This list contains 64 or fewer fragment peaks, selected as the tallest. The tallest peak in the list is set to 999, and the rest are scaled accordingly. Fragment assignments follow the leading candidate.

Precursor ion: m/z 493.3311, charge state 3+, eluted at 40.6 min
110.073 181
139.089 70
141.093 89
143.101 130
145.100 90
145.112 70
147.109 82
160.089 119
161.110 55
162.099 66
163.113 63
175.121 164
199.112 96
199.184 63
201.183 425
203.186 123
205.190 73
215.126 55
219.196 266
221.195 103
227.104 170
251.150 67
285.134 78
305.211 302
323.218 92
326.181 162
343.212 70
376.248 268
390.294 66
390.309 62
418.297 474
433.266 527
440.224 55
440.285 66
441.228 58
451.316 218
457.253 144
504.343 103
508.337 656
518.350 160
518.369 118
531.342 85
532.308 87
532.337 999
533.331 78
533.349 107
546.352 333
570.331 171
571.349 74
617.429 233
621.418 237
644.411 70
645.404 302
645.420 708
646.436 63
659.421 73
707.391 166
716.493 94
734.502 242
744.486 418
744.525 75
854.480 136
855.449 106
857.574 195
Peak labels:
- 451.316: y1
- 508.337: y2
- 621.418: y3
- 734.502: y4
- 418.297: b1
- 532.337: b2
- 645.420: b3
- 744.486: b4
- 857.574: b5
- 716.493: y4-H2O
- 390.294: a1
- 504.343: a2
- 617.429: a3
- 440.285: internal NLVI
- 305.211: intact tag
Ranked matches:
- (itraq8)-INLVILGK(itraq8) (secure, 99%)
Calculated monoisotopic mass: 1476.9853 Da | Precursor error: -9.4 ppm | Intensity explained: 44% | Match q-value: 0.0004 | Neutral mass: 1476.971 Da

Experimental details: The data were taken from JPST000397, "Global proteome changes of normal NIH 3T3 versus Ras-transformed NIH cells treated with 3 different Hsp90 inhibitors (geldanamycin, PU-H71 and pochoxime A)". The sample was sourced from Mus musculus. Recorded for this sample: material: cultured fibroblast cells; time: 24 h treatment; medium: DMEM with 10% fetal bovine serum; mixed in run: normal NIH-3T3 and Ras-transformed NIH-3T3 cells treated with vehicle (DMSO), geldanamycin, PU-H71 or pochoxime A. Proteins were proteolysed with trypsin. Spectra from TripleTOF 5600.